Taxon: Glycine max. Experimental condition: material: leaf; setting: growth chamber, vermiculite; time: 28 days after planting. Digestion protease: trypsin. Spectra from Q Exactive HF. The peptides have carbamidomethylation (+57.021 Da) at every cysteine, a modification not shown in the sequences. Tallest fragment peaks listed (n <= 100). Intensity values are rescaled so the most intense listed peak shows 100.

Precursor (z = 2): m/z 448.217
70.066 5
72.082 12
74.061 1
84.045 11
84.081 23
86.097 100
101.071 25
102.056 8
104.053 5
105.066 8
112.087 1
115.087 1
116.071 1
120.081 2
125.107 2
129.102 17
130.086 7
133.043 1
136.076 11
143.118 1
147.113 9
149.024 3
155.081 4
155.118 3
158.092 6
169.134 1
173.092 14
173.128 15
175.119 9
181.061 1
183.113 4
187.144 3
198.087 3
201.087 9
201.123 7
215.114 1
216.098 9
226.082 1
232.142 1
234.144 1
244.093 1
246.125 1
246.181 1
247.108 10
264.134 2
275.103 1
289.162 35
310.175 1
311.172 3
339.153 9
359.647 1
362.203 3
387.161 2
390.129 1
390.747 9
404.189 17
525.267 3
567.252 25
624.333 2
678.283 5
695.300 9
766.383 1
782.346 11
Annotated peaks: immonium Q-NH3 = 84.045; immonium L/I = 86.097; immonium Q = 101.071; immonium R-NH3 = 112.087; immonium Y = 136.076; y1-NH3 = 158.092; a2 = 173.128; y1 = 175.119; b2-H2O = 183.113; internal-SQ-H2O = 198.087; b2 = 201.123; y2-NH3 = 215.114; internal-SQ = 216.098; y2 = 232.142; y3 = 289.162; b3-H2O = 311.172; y6-H2O^2 = 339.153; y4-NH3 = 387.161; y4 = 404.189; y5 = 567.252; y6-NH3 = 678.283; y7 = 782.346
Peptide call: LSQYDGGR
Probability: 0.99
Modifications: none
Elemental formula: C37H58N12O14
Calculated mass: 894.4195 Da
Matched intensity: 62%
Cleavages seen: 7 of 7
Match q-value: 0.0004
Taxon: Glycine max
Residues whose order the peaks leave open: none